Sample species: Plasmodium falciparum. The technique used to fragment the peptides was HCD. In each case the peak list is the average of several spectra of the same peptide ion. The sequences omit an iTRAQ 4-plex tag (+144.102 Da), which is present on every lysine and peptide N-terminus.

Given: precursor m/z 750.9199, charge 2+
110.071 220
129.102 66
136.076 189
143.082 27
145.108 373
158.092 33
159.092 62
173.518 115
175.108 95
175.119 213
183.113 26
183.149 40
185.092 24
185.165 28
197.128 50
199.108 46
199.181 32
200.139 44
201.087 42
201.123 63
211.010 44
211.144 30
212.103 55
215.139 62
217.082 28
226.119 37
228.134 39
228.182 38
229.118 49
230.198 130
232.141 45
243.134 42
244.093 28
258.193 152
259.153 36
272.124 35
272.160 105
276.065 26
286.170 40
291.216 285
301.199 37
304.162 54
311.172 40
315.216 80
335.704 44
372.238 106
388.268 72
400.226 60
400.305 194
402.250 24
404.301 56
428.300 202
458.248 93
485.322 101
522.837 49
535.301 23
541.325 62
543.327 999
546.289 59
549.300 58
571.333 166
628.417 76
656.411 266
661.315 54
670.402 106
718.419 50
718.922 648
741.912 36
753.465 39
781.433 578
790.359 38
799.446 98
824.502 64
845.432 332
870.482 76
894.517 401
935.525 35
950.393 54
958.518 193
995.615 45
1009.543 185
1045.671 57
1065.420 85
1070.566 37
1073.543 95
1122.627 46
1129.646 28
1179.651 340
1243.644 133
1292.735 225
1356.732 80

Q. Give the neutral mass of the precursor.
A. From (m/z − 1.00728) × 2 we get 1499.825 Da.

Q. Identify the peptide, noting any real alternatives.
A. IGLDLPALNM[Oxidation]QR
Conf.: 99%
Not ruled out: none

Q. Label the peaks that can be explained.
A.
- 175.119: y1
- 845.432: y7
- 958.518: y8
- 1073.543: y9
- 1243.644: y11
- 258.193: b1
- 315.216: b2
- 428.300: b3
- 543.327: b4
- 656.411: b5
- 753.465: b6
- 824.502: b7
- 158.092: y1-NH3
- 781.433: y7-CH4SO
- 894.517: y8-CH4SO
- 1009.543: y9-CH4SO
- 1122.627: y10-CH4SO
- 1179.651: y11-CH4SO
- 230.198: a1
- 400.305: a3
- 628.417: a5
- 718.922: prec-CH4SO^2
- 741.912: prec-H2O^2
- 145.108: intact tag

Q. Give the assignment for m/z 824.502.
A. The signal at m/z 824.502 is annotated b7: the first 7 residues (IGLDLPA), charge 1+.

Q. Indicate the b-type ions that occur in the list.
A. b1, b2, b3, b4, b5, b6 and b7.